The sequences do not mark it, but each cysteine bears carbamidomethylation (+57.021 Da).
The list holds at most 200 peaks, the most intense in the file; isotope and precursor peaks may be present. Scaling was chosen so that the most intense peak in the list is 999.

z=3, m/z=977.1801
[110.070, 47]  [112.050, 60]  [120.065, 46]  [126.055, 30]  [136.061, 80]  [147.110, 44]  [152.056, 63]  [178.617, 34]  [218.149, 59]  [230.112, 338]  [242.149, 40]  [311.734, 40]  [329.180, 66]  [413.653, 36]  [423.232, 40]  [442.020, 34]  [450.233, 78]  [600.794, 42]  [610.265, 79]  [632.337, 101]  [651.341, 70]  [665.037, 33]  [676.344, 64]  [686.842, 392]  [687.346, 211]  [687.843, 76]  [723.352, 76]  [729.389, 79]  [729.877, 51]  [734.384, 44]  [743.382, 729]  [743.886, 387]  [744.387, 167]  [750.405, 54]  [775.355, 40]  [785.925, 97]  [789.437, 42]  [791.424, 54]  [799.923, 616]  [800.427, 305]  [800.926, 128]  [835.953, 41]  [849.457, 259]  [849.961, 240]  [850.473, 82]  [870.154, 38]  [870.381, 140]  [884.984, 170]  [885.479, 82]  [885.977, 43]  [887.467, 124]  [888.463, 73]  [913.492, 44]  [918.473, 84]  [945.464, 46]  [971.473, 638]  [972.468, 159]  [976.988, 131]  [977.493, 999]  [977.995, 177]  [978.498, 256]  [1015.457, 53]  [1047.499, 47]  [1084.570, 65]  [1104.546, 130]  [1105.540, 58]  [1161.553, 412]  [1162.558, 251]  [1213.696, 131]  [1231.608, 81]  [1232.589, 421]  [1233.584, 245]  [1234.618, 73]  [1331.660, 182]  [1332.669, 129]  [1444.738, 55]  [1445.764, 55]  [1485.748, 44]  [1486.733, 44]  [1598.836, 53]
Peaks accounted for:
mz,ion
147.110,y1
218.149,y2
676.344,y6
789.437,y7
918.473,y8
1047.499,y9
1104.546,y10
1161.553,y11
1232.589,y12
1331.660,y13
1444.738,y14
423.232,b4
651.341,b6
750.405,b7
887.467,b8
686.842,b13++
1485.748,b14
743.382,b14++
1598.836,b15
799.923,b15++
849.457,b16++
884.984,b17++
913.492,b18++
734.384,b14-H2O++
110.070,immonium H
687.346,b13++ iso1
687.843,b13++ iso2
743.886,b14++ iso1
744.387,b14++ iso2
800.427,b15++ iso1
800.926,b15++ iso2
849.961,b16++ iso1
885.479,b17++ iso1
885.977,b17++ iso2
888.463,b8 iso1
1105.540,y10 iso1
1162.558,y11 iso1
1233.584,y12 iso1
1332.669,y13 iso1
Best candidate: VSVHDIVHPTTGELLVAGGEEITEEVAK
Probability: 0.99
Mods: none
Formula: C128H209N33O45
Theoretical neutral mass: 2928.5080 Da
Mass error: +3.6 ppm
Cleavages seen: 16 of 27
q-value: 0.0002
Species: Bacteroides intestinalis
Order not shown by the fragments: V1-H4, D5-I6, P9-E13, T23-V26

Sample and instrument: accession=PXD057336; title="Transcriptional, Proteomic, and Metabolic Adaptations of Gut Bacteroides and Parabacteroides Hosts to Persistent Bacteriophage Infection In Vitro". The enzyme used for digestion was trypsin. Measured on Orbitrap Exploris 480 (HCD).